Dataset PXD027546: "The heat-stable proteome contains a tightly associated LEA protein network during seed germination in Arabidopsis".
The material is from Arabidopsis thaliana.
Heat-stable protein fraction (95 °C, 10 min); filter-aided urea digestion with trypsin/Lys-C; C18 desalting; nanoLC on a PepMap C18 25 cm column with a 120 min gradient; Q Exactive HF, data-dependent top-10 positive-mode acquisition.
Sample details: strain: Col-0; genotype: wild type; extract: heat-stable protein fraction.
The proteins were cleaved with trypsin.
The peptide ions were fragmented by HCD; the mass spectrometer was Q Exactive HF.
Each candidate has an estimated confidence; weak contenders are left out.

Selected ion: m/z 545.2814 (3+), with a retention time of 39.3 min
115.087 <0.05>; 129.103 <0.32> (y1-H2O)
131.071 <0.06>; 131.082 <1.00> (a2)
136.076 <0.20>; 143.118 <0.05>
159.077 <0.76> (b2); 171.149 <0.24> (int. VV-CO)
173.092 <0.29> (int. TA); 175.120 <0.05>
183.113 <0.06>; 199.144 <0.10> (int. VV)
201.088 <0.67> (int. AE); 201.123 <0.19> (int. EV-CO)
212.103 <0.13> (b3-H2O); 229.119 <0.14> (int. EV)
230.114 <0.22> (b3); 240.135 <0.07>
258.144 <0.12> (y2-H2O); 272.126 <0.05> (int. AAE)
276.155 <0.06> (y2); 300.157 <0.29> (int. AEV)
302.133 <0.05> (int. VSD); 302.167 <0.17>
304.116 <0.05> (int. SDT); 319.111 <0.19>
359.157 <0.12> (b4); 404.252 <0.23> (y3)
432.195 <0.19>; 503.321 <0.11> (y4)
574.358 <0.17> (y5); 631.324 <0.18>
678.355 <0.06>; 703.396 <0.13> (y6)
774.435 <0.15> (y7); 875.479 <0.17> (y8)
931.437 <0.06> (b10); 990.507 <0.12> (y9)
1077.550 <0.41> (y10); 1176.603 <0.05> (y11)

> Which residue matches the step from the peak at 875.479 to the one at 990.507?
A gap of 115.028 fits aspartate (D), residue mass 115.027.

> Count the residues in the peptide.
A total of 16 residues.

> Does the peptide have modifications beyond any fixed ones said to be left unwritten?
The answer is no.

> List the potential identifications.
SAAEVVSDTAEAVKEK 99%

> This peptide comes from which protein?
(thale cress) hypothetical protein (AN1_LOCUS1815, A0A654EBA5), residues 118 to 133 (other genes whose proteins hold it: 1).

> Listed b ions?
b2, b3, b4 and b10.

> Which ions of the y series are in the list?
y2, y3, y4, y5, y6, y7, y8, y9, y10 and y11.